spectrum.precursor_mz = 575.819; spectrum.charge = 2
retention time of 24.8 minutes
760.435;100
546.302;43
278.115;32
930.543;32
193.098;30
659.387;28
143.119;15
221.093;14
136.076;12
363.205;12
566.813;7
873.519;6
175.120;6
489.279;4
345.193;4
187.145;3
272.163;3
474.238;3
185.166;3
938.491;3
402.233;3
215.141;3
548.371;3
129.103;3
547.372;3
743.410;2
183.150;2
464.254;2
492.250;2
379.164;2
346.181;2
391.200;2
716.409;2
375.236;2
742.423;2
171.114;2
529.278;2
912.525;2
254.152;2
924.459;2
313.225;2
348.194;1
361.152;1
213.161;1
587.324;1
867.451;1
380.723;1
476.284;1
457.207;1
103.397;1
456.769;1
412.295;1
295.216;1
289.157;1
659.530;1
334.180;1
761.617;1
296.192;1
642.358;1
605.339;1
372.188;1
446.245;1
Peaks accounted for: 175.120 y1 +R, 375.236 y3 +SL, 489.279 y4 +N, 546.302 y5 +G, 659.387 y6 +L, 760.435 y7 +T, 380.723 y7^2+, 873.519 y8 +I, 930.543 y9 +G, 221.093 b2 +GY, 278.115 b3 +G, 391.200 b4 +I, 492.250 b5 +T, 605.339 b6 +L, 529.278 y5-NH3, 642.358 y6-NH3, 742.423 y7-H2O, 743.410 y7-NH3, 912.525 y9-H2O, 456.769 y9-H2O^2+, 474.238 b5-H2O, 587.324 b6-H2O, 193.098 a2, 363.205 a4, 464.254 a5, 566.813 precursor-H2O^2+, 143.119 int GI-CO, 171.114 int GI, 187.145 int IT-CO, 215.141 int IT, 254.152 int GIT-H2O, 272.163 int GIT, 334.180 int YGI, 372.188 int LGNS, 136.076 immonium Y
Top candidate: GYGITLGNSLR - secure, 99%
Calculated mass: 1149.6142 Da
Cleavages seen: 8 of 10
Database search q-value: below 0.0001
Protein's organism: Acididesulfobacillus acetoxydans
Order taken from the database: G1-Y2, S9-L10

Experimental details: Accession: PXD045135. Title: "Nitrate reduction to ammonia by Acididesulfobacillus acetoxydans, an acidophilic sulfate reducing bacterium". The sample analysed here came from Acididesulfobacillus acetoxydans. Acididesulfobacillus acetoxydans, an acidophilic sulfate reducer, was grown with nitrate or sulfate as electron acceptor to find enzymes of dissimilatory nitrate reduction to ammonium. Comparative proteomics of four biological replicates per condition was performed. The sample: strain: DSM 29876; material: cells; medium: anoxic basal medium with glycerol and yeast extract; time: mid-exponential phase; treatment: nitrate as electron acceptor (20 mM nitrate). Peptides were generated by digestion with trypsin. Acquisition details: instrument Orbitrap Exploris 480, fragmentation HCD.